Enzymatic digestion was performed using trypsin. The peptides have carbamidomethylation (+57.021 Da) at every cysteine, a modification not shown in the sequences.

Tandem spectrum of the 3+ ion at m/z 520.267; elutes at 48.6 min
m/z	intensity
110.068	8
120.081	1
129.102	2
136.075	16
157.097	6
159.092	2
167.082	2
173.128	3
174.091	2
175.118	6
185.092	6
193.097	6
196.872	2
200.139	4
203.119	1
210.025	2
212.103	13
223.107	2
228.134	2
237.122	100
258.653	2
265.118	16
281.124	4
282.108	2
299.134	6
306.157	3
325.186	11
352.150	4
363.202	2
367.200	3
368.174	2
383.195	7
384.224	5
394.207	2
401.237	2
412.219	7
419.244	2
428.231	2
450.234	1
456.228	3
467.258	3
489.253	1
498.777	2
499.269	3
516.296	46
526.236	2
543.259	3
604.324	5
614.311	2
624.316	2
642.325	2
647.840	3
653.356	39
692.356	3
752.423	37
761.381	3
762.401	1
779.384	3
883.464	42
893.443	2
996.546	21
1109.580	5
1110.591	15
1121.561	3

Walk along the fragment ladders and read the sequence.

Precursor (3+) at m/z 520.267: neutral mass 1557.779 Da.

y ladder as read from the C-terminus, with water plus a proton (19.018) as the base:
y1 175.118: +156.100 = R
y2 306.157: +131.039 = M
y3 419.244: +113.087 = L/I
y4 516.296: +97.052 = P
y5 653.356: +137.060 = H
y6 752.423: +99.067 = V
y7 883.464: +131.041 = M
y8 996.546: +113.082 = L/I
y9 1110.591: +114.045 = N
From the last y ion to the intact peptide (MH+): 448.20 = an open gap

The b ions, taken from the N-terminus, build up from a proton (1.007):
b2 265.118: +264.111 = a gap (could be T + Y, in either order)
b3 352.150: +87.032 = S

From b 352.150, y 1110.591 and the neutral mass: 97.05 = P

From these steps alone: {264.111}SPNLMVHPLMR. Each L may be isoleucine.

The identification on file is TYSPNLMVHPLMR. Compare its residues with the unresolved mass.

The gap of 264.111 is TY, calculated 264.111.
The whole peptide comes to 1557.780 Da, against 1557.779 measured.

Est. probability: 0.99
Explained peaks:
y1 +R	175.118
y2 +M	306.157
y3 +L	419.244
y4 +P	516.296
y4++	258.653
y5 +H	653.356
y6 +V	752.423
y7 +M	883.464
y8 +L	996.546
y8++	498.777
y9 +N	1110.591
y10++ +P	604.324
y11++ +S	647.840
b2 +TY	265.118
b3 +S	352.150
y4-NH3	499.269
a2	237.122
internal SP-CO	157.097
internal SP-H2O	167.082
internal SP	185.092
internal NL-CO	200.139
internal PN	212.103
internal NL	228.134
internal SPN-H2O	281.124
internal SPN	299.134
internal PNL	325.186
internal MVH	368.174
internal SPNL	412.219
internal PNLM	456.228
internal PNLMVH	692.356
immonium Y	136.075